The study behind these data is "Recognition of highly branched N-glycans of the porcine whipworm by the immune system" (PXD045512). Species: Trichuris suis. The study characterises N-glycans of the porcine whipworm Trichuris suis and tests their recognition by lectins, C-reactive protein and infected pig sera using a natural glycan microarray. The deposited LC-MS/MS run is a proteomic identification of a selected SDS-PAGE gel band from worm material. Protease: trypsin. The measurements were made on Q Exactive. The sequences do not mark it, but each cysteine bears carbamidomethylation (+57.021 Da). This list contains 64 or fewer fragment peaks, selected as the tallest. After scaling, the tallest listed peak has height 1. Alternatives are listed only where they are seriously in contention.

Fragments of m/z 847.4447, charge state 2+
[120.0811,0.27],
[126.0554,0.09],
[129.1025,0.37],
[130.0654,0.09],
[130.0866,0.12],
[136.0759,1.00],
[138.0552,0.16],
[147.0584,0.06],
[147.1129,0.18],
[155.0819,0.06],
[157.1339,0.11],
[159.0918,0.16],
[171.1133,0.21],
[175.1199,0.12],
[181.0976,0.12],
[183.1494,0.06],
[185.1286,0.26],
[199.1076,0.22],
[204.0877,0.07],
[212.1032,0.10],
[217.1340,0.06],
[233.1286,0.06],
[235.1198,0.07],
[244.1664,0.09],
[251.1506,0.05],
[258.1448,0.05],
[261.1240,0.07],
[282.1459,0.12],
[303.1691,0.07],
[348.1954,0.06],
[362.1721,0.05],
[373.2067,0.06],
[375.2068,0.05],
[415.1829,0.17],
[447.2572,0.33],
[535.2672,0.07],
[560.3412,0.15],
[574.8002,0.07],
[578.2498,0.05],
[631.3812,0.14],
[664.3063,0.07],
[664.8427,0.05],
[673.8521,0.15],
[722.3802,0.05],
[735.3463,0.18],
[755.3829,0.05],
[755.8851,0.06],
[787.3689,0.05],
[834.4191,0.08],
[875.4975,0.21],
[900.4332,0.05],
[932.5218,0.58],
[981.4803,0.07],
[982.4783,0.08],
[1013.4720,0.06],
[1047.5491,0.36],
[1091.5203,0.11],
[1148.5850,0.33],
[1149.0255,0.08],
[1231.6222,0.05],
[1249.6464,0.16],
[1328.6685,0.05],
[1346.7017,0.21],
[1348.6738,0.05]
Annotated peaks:
- y1 +K, 147.1129
- y5, 447.2572
- y6 +I, 560.3412
- y7 +A, 631.3812
- y9 +PF, 875.4975
- y10 +G, 932.5218
- y11 +N[+0.9840], 1047.5491
- y12 +T, 1148.5850
- y12^2, 574.8002
- y13 +T, 1249.6464
- y14 +P, 1346.7017
- y14^2, 673.8521
- y15^2 +Y, 755.3829
- b2 +IA, 185.1286
- b3 +Y, 348.1954
- y1-H2O, 129.1025
- y1-NH3, 130.0866
- y4-NH3, 373.2067
- y13-H2O, 1231.6222
- y14-H2O^2, 664.8427
- a2, 157.1339
- GP internal, 155.0819
- IG internal, 171.1133
- PT-H2O internal, 181.0976
- PT internal, 199.1076
- YP-CO internal, 233.1286
- IGS internal, 258.1448
- YP internal, 261.1240
- YPT internal, 362.1721
- PTTN[+0.9840] internal, 415.1829
- Imm-F, 120.0811
- Imm-Y, 136.0759
- y15^2 isotope, 755.8851
ID: IAYPTTN[+0.9840]GPFAIGSGVK
How sure: 0.99
Modifications: deamidation on N7 | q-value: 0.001 | Measured neutral mass: 1692.875 Da